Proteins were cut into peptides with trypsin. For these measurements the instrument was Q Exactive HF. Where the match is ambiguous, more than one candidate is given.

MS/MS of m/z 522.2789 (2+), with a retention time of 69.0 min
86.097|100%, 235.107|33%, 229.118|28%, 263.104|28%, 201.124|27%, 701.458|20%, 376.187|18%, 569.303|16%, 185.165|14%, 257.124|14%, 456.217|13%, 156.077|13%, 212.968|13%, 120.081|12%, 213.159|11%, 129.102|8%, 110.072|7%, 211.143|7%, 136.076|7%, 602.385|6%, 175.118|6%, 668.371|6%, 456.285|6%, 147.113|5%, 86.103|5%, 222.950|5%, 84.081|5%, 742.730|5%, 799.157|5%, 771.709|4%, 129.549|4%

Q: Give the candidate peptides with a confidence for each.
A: DFLVLAQTH (99%)

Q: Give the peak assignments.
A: imm L/I 86.10, imm H 110.07, imm F 120.08, y1 156.08, LV-CO internal 185.17, LV internal 213.16, a2 235.11, y2 257.12, b2 263.10, b3 376.19, y4 456.22, y5 569.30, y6 668.37

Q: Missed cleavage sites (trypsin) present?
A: Zero missed sites.

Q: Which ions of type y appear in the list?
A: y1, y2, y4, y5 and y6.

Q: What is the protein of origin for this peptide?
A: Oxysterol-binding protein (OSBP, E1BPW1), residues 280 to 288.

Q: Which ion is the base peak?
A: m/z 86.097 represents imm L/I, namely the immonium ion of leucine or isoleucine.